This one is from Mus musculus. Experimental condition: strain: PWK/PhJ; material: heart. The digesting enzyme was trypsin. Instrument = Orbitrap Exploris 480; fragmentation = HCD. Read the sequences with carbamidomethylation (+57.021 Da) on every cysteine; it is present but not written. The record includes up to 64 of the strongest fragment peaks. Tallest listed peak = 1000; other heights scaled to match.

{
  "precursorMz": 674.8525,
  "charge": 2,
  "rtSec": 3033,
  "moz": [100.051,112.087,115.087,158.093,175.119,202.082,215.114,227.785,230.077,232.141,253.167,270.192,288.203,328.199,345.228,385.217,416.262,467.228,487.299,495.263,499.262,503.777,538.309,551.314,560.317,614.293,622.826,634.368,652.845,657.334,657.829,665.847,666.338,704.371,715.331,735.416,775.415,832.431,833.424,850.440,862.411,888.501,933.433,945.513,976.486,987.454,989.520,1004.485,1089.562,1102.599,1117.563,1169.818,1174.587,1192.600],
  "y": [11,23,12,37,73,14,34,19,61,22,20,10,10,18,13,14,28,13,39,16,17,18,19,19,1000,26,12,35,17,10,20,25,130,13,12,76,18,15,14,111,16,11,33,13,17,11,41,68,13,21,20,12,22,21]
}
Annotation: y1 175.119; y2 232.141; y3 345.228; y4 416.262; y5 487.299; y6 634.368; y7 735.416; y8 850.440; y9^2 503.777; y10^2 560.317; b2 230.077; b4 499.262; b5 614.293; b6 715.331; b7 862.411; b8 933.433; b8^2 467.228; b9 1004.485; b10 1117.563; b11 1174.587; y1-17 158.093; y2-17 215.114; y3-17 328.199; y8-18 832.431; y8-17 833.424; y9-17 989.520; y9-17^2 495.263; y10-17 1102.599; y10-18^2 551.314; b9-17 987.454; a2 202.082; a9 976.486; p-18^2 665.847; p-17^2 666.338; internal LR 270.192; internal DLR 385.217; immonium R-17 112.087
Possible identities:
#1 NDLRDTFAALGR - secure
Mods: none
Theoretical neutral mass: 1347.6895 Da
Precursor mass error: +0.7 ppm
Intensity explained: 90%
Bonds covered: 10 of 11
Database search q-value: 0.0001
Protein: Myosin regulatory light chain 2, ventricular/cardiac muscle isoform (Myl2, P51667)
Position in protein: 47-58
Protein's organism: Mus musculus
Precursor neutral mass: 1347.690 Da